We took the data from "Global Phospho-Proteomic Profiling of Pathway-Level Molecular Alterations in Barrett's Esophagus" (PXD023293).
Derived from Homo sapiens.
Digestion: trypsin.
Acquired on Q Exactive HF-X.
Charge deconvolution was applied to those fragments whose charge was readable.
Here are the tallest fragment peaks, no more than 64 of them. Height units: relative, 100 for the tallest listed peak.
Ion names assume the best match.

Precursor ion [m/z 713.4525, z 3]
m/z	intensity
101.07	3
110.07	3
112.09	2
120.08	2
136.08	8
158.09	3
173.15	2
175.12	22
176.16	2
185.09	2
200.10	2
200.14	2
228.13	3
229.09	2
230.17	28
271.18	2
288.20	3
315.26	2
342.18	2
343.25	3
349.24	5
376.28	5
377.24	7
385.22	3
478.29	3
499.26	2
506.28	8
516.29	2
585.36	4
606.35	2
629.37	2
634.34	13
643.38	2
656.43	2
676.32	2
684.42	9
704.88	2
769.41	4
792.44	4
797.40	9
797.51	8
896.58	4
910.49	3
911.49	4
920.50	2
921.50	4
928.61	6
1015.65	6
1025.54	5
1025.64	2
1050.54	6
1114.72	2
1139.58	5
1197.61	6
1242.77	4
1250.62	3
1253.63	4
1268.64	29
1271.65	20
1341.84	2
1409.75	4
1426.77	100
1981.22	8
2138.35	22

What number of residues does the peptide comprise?
Residue count: 16.

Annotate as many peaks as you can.
101.07,Imm-Q
112.09,Imm-R-NH3
158.09,y1-NH3
175.12,y1
230.17,tag ion
315.26,a1
343.25,b1
585.36,b4
656.43,a5
684.42,b5
797.51,b6
896.58,b7
928.61,y6
1015.65,y7
1114.72,y8
1242.77,y9
1341.84,y10
2138.35,precursor

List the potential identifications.
(tmt)-LGQGVLVQVSPSLVK(tmt)R
Posterior probability: 0.99
Runners-up: none

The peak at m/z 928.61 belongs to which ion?
The peak at m/z 928.61 belongs to y6, i.e. the last 6 residues (PSLVKR), charge 1+.